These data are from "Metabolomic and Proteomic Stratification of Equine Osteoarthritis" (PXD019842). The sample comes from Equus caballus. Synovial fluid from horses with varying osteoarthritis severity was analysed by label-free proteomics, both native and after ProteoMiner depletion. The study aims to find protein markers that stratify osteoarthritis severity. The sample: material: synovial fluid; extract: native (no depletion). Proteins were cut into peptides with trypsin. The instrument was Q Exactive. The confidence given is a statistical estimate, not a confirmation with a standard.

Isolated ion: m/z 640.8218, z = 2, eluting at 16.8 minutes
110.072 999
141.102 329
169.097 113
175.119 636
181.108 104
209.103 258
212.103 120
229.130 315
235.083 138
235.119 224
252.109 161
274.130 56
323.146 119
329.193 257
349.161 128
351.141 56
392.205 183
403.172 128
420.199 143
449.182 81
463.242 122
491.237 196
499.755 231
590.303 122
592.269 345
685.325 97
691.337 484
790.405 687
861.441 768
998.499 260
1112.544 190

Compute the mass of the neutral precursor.
Computed: 1279.629 Da. Method: (m/z − 1.00728) × 2.

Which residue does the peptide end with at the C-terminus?
R, arginine.

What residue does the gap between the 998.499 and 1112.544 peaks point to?
The gap equals 114.045 and corresponds to asparagine (N), which has a residue mass of 114.043.

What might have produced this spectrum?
{"APNHAVVSQSDR": "firm"}

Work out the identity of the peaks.
110.072 (imm(H)), 141.102 (a2), 169.097 (b2), 175.119 (y1), 181.108 (int(HA-CO)), 209.103 (int(HA)), 212.103 (int(PN)), 252.109 (int(NH)), 323.146 (int(NHA)), 349.161 (int(PNH)), 392.205 (a4), 403.172 (b4-NH3), 420.199 (b4), 463.242 (a5), 491.237 (b5), 499.755 (y9(2+)), 590.303 (b6), 592.269 (y5), 691.337 (y6), 790.405 (y7), 861.441 (y8), 998.499 (y9), 1112.544 (y10)